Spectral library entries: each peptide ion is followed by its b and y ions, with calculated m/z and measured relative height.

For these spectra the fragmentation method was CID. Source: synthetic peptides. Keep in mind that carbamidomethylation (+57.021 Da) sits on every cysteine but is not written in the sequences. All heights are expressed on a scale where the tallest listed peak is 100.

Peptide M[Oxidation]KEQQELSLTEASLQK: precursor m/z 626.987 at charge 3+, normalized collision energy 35
203.094: 1 [b3^2+], 267.123: 1 [b4^2+]
275.171: 9 [y2], 276.138: 4 [b2]
331.152: 4 [b5^2+], 338.187: 4 [y6^2+]
388.255: 28 [y3], 388.711: 28 [y7^2+]
395.674: 6 [b6^2+], 405.180: 3 [b3]
445.253: 4 [y8^2+], 452.216: 69 [b7^2+]
475.287: 73 [y4], 488.769: 5 [y9^2+]
495.732: 25 [b8^2+], 533.239: 8 [b4]
545.311: 8 [y10^2+], 546.325: 52 [y5]
552.274: 37 [b9^2+], 602.798: 63 [b10^2+]
661.297: 3 [b5], 667.319: 49 [b11^2+]
673.862: 2 [y12^2+], 675.367: 44 [y6]
702.837: 100 [b12^2+], 737.891: 2 [y13^2+]
746.353: 25 [b13^2+], 776.415: 82 [y7]
790.340: 9 [b6], 802.895: 21 [b14^2+]
866.925: 73 [b15^2+], 889.499: 15 [y8]
903.424: 14 [b7], 976.531: 24 [y9]
990.456: 10 [b8], 1089.615: 4 [y10]
1103.540: 4 [b9], 1218.658: 1 [y11]

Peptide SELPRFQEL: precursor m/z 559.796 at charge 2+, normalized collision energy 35
217.082: 41 [b2], 261.145: 6 [y2]
330.166: 28 [b3], 389.203: 1 [y3]
395.216: 1 [y6^2+], 427.219: 4 [b4]
429.727: 1 [b7^2+], 451.758: 44 [y7^2+]
494.248: 62 [b8^2+], 516.280: 3 [y8^2+]
536.271: 6 [y4], 583.320: 6 [b5]
692.373: 4 [y5], 730.388: 5 [b6]
789.425: 100 [y6], 858.447: 20 [b7]
902.509: 25 [y7], 987.489: 10 [b8]
1031.552: 1 [y8]

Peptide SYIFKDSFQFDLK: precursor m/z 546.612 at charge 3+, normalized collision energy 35
188.116: 1 [y3^2+], 251.103: 12 [b2]
260.197: 3 [y2], 320.179: 1 [b5^2+]
325.679: 1 [y5^2+], 364.187: 4 [b3]
375.224: 1 [y3], 377.692: 1 [b6^2+]
399.213: 1 [y6^2+], 421.208: 1 [b7^2+]
442.729: 1 [y7^2+], 494.742: 1 [b8^2+]
500.243: 1 [y8^2+], 511.255: 1 [b4]
522.292: 3 [y4], 564.290: 3 [y9^2+]
632.306: 1 [b10^2+], 637.824: 31 [y10^2+]
650.351: 3 [y5], 689.819: 4 [b11^2+]
694.366: 100 [y11^2+], 746.361: 1 [b12^2+]
754.377: 1 [b6], 775.898: 1 [y12^2+]
797.419: 1 [y6], 841.409: 1 [b7]
884.451: 1 [y7], 988.477: 1 [b8]
999.478: 1 [y8], 1116.536: 1 [b9]
1127.573: 1 [y9]

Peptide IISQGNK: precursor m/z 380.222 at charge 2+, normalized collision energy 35
147.113: 1 [y1], 227.175: 30 [b2]
261.156: 1 [y2], 267.138: 1 [y5^2+]
314.207: 2 [b3], 318.177: 2 [y3]
323.680: 3 [y6^2+], 442.266: 1 [b4]
446.236: 2 [y4], 499.287: 2 [b5]
533.268: 100 [y5], 613.330: 1 [b6]
646.352: 7 [y6]

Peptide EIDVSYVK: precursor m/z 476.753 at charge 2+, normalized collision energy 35
147.113: 3 [y1], 243.134: 2 [b2]
246.181: 7 [y2], 355.690: 2 [y6^2+]
358.161: 1 [b3], 409.245: 9 [y3]
412.232: 3 [y7^2+], 457.229: 1 [b4]
496.277: 100 [y4], 544.261: 1 [b5]
595.345: 5 [y5], 707.325: 1 [b6]
710.372: 15 [y6], 806.393: 1 [b7]
823.456: 1 [y7]

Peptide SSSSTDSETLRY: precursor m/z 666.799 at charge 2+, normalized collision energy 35
262.103: 2 [b3], 338.182: 42 [y2]
349.135: 2 [b4], 384.698: 1 [y6^2+]
442.211: 1 [y7^2+], 450.183: 5 [b5]
451.266: 18 [y3], 492.735: 3 [y8^2+]
536.251: 2 [y9^2+], 552.314: 44 [y4]
565.210: 12 [b6], 576.262: 100 [b11^2+]
579.767: 28 [y10^2+], 623.283: 2 [y11^2+]
652.242: 4 [b7], 681.357: 18 [y5]
768.389: 40 [y6], 781.285: 8 [b8]
882.332: 5 [b9], 883.416: 46 [y7]
984.463: 29 [y8], 995.416: 11 [b10]
1071.495: 18 [y9], 1151.517: 12 [b11]
1158.527: 13 [y10], 1245.559: 1 [y11]

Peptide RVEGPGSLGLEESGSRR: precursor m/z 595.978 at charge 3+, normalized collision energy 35
166.114: 1 [y2^2+], 175.119: 7 [y1]
209.630: 1 [y3^2+], 238.140: 2 [y4^2+]
256.177: 4 [b2], 270.150: 1 [b5^2+]
281.656: 40 [y5^2+], 298.661: 1 [b6^2+]
331.220: 1 [y2], 342.177: 3 [b7^2+]
346.178: 31 [y6^2+], 385.219: 28 [b3]
398.719: 2 [b8^2+], 410.699: 6 [y7^2+]
418.252: 6 [y3], 427.230: 9 [b9^2+]
442.241: 8 [b4], 467.241: 5 [y8^2+]
475.274: 9 [y4], 483.772: 3 [b10^2+]
495.752: 13 [y9^2+], 539.294: 3 [b5]
548.293: 3 [b11^2+], 552.294: 7 [y10^2+]
562.306: 11 [y5], 595.810: 1 [y11^2+]
612.815: 1 [b12^2+], 624.321: 3 [y12^2+]
656.331: 7 [b13^2+], 672.847: 14 [y13^2+]
683.347: 27 [b7], 691.348: 7 [y6]
701.358: 87 [y14^2+], 728.357: 1 [b15^2+]
765.879: 15 [y15^2+], 796.431: 19 [b8]
806.408: 59 [b16^2+], 815.413: 100 [y16^2+]
820.391: 10 [y7], 853.453: 47 [b9]
933.475: 1 [y8], 966.537: 16 [b10]
990.496: 3 [y9], 1095.579: 19 [b11]
1103.580: 1 [y10], 1190.612: 1 [y11]
1224.622: 13 [b12], 1247.634: 1 [y12]
1311.654: 1 [b13], 1344.687: 1 [y13]
1368.675: 1 [b14], 1455.707: 1 [b15]

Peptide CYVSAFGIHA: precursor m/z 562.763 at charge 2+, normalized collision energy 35
227.114: 9 [y2], 272.648: 1 [y5^2+]
308.166: 2 [y6^2+], 324.101: 46 [b2]
340.198: 2 [y3], 351.682: 1 [y7^2+]
397.219: 21 [y4], 401.216: 2 [y8^2+]
423.170: 59 [b3], 510.202: 9 [b4]
518.239: 18 [b9^2+], 544.288: 32 [y5]
581.239: 6 [b5], 615.325: 20 [y6]
702.357: 100 [y7], 728.307: 6 [b6]
785.329: 1 [b7], 801.425: 88 [y8]
898.413: 4 [b8], 964.489: 2 [y9]

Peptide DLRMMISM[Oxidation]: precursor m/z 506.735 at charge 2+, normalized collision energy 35
166.053: 10 [y1], 229.118: 2 [b2]
253.085: 56 [y2], 324.154: 1 [b5^2+]
366.169: 24 [y3], 380.696: 1 [b6^2+]
385.219: 12 [b3], 424.212: 1 [b7^2+]
449.221: 2 [y7^2+], 497.210: 30 [y4]
516.260: 2 [b4], 628.250: 9 [y5]
647.300: 33 [b5], 760.384: 100 [b6]
784.351: 9 [y6], 847.416: 25 [b7]
897.435: 1 [y7]

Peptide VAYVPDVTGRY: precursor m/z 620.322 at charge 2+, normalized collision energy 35
182.081: 1 [y1], 298.164: 1 [y5^2+]
334.176: 26 [b3], 338.182: 1 [y2]
395.204: 2 [y3], 404.203: 6 [y7^2+]
433.245: 32 [b4], 453.738: 3 [y8^2+]
496.251: 4 [y4], 529.785: 8 [b10^2+]
530.297: 8 [b5], 535.269: 8 [y9^2+]
570.788: 1 [y10^2+], 595.320: 1 [y5]
645.324: 1 [b6], 710.347: 2 [y6]
744.393: 3 [b7], 807.400: 100 [y7]
845.440: 1 [b8], 902.462: 1 [b9]
906.468: 8 [y8], 1058.563: 1 [b10]
1069.531: 8 [y9], 1140.568: 1 [y10]